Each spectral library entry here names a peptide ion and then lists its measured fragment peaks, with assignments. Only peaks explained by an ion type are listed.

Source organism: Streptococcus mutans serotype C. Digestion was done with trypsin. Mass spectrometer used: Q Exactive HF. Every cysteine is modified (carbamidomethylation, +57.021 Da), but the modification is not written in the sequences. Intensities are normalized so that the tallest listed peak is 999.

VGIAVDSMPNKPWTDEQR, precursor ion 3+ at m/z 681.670
143.118=125 "int(GI-CO)" / 157.097=51 "b2"
157.134=27 "int(IA-CO)" / 171.113=117 "int(GI)"
175.119=58 "y1" / 185.128=49 "int(IA)"
203.066=30 "int(DS)" / 212.103=192 "int(PN)"
215.103=31 "int(VD)" / 242.150=119 "int(GIA)"
243.145=52 "int(NK)" / 270.181=174 "b3"
286.140=30 "int(AVD)" / 302.134=72 "int(VDS)"
303.177=134 "y2" / 313.223=81 "a4"
340.197=298 "int(PNK)" / 341.219=110 "b4"
432.220=143 "y3" / 530.266=39 "y8^2"
547.247=42 "y4" / 627.299=51 "y10-NH3^2"
635.811=251 "y10^2" / 648.293=77 "y5"
701.333=42 "y11^2" / 744.848=86 "y12^2"
802.360=106 "y13^2" / 834.368=68 "y6"
851.895=79 "y14^2" / 887.413=119 "y15^2"
914.402=42 "y7-NH3" / 931.426=999 "y7"
972.472=31 "y17^2" / 972.968=51 "y17^2 iso1"
1059.521=83 "y8" / 1173.562=72 "y9"
1253.592=52 "y10-NH3" / 1270.617=494 "y10"
1603.703=28 "y13"
Match probability: 99%

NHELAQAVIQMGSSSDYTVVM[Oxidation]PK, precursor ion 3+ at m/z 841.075
173.128=216 "int(TV-CO)" / 201.124=110 "int(TV)"
242.149=101 "int(IQ)" / 244.165=137 "y2"
252.109=38 "b2" / 381.152=34 "b3"
382.686=107 "b7^2" / 391.199=128 "y3"
432.222=35 "b8^2" / 490.266=81 "y4"
494.234=28 "b4" / 565.273=90 "b5"
676.318=109 "b6-NH3" / 690.382=38 "y6"
693.333=142 "b6" / 764.366=350 "b7"
853.447=29 "y7" / 863.437=330 "b8"
976.510=122 "b9" / 1055.501=61 "y9"
1104.573=67 "b10" / 1139.537=999 "b21^2"
1222.586=65 "y12-CH4SO" / 1229.556=37 "y11"
1286.576=100 "y12" / 1417.618=63 "y13"
Match probability: 99%